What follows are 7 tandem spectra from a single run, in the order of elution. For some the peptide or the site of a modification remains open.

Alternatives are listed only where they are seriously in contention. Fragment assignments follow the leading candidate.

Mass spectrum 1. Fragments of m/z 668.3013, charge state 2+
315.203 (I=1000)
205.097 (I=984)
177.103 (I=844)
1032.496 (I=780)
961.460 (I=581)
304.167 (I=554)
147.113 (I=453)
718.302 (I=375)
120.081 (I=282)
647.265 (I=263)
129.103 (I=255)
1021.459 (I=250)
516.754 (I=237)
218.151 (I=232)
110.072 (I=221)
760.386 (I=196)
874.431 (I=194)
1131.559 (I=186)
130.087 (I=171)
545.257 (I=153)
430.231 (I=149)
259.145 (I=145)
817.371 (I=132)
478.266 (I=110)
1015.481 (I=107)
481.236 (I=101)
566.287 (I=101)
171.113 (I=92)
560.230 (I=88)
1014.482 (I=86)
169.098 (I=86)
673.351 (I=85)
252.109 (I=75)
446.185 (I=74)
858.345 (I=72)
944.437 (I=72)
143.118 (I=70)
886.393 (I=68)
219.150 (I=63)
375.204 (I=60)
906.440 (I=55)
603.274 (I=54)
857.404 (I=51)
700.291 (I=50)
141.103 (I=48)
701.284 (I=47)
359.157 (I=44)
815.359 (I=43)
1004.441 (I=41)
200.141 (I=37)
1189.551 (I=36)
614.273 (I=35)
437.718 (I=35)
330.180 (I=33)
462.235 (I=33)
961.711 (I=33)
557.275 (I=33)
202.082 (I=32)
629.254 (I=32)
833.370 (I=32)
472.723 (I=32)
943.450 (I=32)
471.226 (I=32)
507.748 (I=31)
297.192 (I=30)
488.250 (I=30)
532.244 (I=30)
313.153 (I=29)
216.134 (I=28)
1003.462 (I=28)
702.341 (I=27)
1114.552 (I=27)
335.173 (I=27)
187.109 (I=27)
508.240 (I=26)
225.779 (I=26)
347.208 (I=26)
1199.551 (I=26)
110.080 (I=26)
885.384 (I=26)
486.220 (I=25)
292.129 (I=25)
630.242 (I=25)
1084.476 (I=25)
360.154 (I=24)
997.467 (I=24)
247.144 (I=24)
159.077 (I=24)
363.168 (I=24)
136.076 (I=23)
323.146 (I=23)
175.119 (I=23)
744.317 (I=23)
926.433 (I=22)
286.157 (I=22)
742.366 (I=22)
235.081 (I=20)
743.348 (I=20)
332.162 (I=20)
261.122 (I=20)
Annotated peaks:
mz,ion
110.07,H immonium
129.10,y1-18
130.09,y1-17
136.08,Y immonium
147.11,y1
200.14,y2-18
218.15,y2
235.08,b2-17
252.11,b2
323.15,b3
478.27,y4
614.27,b5
833.37,y7-17
858.35,b7
Likeliest peptide: HNAYQEDPYAK - toss-up or HNAYQEDYPAK - long shot
The order of two neighbouring residues is in doubt.

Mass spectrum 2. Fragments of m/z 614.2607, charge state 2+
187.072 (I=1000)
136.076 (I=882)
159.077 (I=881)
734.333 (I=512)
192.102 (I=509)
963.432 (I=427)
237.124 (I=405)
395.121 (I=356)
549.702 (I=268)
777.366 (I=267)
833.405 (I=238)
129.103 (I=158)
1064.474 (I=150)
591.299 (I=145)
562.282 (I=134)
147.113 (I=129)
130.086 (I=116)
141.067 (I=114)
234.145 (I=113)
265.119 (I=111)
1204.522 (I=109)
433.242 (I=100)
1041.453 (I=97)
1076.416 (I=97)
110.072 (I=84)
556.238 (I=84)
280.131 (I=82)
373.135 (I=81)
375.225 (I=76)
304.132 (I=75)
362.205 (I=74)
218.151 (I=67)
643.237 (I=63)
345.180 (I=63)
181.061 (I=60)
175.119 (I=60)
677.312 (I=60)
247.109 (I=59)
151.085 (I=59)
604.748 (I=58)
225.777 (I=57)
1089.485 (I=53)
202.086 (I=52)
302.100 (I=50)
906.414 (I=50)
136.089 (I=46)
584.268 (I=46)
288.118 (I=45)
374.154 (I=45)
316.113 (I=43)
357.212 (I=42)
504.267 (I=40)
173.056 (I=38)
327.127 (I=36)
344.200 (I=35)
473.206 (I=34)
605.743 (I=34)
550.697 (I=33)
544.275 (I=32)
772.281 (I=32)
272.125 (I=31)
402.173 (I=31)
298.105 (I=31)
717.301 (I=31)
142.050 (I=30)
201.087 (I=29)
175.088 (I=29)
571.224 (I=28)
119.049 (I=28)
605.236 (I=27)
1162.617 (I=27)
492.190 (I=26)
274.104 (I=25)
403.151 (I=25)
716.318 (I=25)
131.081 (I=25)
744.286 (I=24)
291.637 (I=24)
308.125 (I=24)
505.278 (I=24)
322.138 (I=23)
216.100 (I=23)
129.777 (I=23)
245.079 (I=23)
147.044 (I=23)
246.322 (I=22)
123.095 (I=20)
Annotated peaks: -
Likeliest peptide: no confident match

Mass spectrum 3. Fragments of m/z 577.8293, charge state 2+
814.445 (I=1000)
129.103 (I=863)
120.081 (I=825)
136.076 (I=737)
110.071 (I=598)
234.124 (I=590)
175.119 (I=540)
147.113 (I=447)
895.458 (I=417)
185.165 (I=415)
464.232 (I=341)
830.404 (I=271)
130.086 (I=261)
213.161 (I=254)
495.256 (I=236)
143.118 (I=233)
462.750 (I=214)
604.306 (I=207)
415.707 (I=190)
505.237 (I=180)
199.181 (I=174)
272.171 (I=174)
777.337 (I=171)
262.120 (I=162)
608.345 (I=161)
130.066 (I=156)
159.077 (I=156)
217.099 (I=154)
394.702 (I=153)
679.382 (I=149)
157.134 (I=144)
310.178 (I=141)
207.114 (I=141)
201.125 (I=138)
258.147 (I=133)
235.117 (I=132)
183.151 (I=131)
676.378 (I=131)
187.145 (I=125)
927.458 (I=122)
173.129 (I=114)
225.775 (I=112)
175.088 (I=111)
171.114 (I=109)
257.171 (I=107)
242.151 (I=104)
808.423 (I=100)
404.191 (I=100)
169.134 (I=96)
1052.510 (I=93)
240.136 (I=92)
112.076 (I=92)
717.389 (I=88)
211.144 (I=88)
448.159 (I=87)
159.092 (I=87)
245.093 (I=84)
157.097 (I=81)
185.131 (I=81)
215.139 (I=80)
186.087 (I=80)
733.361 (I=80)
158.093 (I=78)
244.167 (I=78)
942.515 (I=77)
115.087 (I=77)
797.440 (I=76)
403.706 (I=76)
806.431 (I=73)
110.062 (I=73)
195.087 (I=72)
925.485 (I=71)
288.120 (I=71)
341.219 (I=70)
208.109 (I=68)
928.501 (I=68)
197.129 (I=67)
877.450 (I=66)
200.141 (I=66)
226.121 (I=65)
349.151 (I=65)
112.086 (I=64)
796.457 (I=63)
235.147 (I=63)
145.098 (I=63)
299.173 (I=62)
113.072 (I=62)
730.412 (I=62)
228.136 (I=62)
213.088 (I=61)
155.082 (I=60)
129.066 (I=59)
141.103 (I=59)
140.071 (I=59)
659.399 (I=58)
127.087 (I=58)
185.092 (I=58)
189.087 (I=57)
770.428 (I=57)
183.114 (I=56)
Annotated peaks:
mz,ion
112.09,R-17 immonium
158.09,y1-17
175.12,y1
185.17,a2
213.16,b2
240.14,internal VTG-18
258.15,internal VTG
341.22,b3
404.19,y4
462.75,y9-18^2+
505.24,y5
604.31,y6
717.39,y7
814.45,y8
925.49,y9-17
Likeliest peptide: VLQPIVTGGDR - near certain
Modifications: none
Backbone bonds with an ion: 7 of 10
Source protein: Fe2OG dioxygenase domain-containing protein (LOC123150569, A0A3B6RCP2)
Residues: 334-344
Species: Triticum aestivum

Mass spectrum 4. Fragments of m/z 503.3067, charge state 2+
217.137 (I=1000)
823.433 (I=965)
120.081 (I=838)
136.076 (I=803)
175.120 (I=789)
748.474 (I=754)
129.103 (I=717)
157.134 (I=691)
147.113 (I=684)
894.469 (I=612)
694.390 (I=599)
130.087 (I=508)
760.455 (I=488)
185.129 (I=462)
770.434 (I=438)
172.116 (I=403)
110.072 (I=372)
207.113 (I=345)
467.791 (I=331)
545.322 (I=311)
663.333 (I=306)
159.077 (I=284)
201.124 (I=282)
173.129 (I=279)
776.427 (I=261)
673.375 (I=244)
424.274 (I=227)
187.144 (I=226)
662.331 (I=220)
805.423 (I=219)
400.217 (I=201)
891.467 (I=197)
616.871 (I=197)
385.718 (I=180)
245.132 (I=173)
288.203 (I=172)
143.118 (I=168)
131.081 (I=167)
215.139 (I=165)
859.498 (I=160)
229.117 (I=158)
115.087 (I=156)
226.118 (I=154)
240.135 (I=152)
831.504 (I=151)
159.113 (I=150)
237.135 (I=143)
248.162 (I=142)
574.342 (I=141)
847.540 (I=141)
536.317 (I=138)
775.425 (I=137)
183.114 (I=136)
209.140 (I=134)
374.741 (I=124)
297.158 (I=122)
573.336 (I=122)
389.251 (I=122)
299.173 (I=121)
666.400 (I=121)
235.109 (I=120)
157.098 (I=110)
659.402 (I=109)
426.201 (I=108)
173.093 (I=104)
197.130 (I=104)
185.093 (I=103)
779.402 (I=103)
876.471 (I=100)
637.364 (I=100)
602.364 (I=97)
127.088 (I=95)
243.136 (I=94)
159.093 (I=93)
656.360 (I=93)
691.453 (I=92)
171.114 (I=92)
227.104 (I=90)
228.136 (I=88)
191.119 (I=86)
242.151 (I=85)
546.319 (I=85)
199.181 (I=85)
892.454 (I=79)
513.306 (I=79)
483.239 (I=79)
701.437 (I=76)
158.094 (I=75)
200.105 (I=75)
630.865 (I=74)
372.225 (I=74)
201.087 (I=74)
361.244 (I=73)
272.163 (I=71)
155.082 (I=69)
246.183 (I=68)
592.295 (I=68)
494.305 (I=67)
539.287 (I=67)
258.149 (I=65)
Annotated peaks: -
Likeliest peptide: no reliable match
Seems to contain ions of: LAEGTFTLR, charge 2, m/z 504.28; its peaks: y1 175.12, b2 185.13, y2 288.20, y3 389.25, y4 536.32, y5 637.36, y6 694.39, y7 823.43, y8 894.47

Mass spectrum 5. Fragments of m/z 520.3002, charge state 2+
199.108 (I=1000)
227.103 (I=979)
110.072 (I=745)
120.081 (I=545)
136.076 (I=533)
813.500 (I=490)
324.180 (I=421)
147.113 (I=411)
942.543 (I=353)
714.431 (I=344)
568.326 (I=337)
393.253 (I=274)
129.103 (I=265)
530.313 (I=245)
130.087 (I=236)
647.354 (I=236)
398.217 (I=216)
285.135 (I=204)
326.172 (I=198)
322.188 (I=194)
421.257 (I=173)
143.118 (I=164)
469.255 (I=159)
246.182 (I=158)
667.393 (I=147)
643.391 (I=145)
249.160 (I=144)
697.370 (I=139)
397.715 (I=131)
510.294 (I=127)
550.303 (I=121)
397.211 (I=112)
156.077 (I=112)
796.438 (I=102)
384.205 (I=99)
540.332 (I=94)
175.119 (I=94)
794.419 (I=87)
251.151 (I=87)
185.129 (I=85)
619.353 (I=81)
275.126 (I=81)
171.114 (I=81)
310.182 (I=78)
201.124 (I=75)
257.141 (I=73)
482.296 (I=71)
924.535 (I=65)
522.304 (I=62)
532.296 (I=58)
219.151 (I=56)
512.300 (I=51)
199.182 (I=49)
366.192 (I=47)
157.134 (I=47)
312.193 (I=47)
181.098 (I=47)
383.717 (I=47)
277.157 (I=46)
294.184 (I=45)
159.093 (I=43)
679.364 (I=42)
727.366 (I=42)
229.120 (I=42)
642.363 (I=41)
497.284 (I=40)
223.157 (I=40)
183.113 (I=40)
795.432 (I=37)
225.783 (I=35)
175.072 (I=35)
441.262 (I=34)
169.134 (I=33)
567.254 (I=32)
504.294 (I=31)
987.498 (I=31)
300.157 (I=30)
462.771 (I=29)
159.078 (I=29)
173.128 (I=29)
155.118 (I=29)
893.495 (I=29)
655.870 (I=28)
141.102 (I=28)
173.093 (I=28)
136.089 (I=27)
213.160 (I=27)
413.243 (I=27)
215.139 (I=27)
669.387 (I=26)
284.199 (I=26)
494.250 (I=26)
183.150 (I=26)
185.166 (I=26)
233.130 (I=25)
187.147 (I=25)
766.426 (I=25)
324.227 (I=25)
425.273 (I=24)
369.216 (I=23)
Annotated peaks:
mz,ion
110.07,H immonium
120.08,F immonium
129.10,y1-18
130.09,y1-17
147.11,y1
159.08,a2
246.18,y2
300.16,b3
324.18,b6^2+
324.23,internal IIP
384.21,internal HFV
393.25,y3
397.72,b7^2+
413.24,b4
482.30,a5
510.29,b5
512.30,y4-18
530.31,y4
647.35,b6
766.43,a7
794.42,b7
893.50,b8
Likeliest peptide: DAIIPHFVK - toss-up

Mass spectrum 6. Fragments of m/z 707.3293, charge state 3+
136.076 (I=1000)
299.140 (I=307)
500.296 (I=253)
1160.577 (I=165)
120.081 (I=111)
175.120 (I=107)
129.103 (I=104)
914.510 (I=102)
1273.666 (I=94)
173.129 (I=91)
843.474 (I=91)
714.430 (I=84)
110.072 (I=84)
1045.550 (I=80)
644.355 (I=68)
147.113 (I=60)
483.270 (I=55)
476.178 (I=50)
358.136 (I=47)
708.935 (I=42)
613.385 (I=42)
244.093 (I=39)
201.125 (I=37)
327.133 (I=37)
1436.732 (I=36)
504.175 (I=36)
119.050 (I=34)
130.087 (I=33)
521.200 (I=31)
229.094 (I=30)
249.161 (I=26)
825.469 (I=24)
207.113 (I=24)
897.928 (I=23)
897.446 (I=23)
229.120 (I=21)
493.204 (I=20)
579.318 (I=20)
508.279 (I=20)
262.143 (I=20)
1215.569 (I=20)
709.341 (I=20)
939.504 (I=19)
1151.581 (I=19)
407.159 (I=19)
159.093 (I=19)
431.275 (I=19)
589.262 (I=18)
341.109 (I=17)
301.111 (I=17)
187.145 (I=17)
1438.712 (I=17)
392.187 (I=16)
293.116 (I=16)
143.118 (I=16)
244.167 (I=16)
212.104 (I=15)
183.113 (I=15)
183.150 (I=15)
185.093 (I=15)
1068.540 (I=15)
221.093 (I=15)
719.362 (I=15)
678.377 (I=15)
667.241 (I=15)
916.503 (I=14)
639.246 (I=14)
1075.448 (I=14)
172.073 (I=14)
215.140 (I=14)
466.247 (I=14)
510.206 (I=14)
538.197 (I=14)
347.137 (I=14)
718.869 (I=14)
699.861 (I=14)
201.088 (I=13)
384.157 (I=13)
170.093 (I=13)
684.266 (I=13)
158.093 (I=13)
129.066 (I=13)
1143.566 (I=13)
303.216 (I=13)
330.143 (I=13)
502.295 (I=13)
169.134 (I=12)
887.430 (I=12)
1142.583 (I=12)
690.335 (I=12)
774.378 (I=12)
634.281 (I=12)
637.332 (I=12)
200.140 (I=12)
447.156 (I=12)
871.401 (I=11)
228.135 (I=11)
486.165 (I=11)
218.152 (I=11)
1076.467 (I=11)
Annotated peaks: -
Likeliest peptide: not identified

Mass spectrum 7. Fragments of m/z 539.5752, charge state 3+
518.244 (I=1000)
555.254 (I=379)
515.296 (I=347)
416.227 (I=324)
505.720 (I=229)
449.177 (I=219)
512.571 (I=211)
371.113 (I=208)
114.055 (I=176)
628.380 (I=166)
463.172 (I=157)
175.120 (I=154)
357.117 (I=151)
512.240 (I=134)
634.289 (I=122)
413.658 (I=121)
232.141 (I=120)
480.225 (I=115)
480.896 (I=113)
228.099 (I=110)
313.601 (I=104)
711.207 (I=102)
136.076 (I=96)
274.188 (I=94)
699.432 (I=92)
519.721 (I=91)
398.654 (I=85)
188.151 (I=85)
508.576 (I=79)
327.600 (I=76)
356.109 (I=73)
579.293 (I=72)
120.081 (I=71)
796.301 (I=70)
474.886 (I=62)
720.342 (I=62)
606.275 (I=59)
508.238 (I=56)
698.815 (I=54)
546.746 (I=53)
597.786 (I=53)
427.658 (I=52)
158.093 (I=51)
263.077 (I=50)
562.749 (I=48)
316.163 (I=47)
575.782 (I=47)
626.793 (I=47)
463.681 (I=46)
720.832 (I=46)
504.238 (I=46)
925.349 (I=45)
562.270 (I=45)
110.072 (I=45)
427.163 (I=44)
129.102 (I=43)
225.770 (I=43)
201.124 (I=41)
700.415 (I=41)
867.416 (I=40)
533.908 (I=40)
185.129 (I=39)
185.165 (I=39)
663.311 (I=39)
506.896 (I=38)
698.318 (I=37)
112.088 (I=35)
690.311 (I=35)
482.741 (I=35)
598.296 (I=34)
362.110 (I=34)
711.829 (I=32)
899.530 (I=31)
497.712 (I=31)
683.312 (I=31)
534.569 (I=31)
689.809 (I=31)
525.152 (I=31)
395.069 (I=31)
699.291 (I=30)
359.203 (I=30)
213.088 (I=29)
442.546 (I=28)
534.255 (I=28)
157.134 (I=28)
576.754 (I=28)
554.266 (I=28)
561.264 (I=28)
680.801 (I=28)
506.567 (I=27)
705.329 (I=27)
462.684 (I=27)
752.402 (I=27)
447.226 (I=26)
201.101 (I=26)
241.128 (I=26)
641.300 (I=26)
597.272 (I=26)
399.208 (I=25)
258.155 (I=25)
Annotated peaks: -
Likeliest peptide: unknown

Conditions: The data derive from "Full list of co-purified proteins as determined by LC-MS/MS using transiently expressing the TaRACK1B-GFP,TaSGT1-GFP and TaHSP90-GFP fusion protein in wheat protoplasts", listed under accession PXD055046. Biological source: Triticum aestivum. Enzyme: trypsin. The experiment used HCD for fragmentation.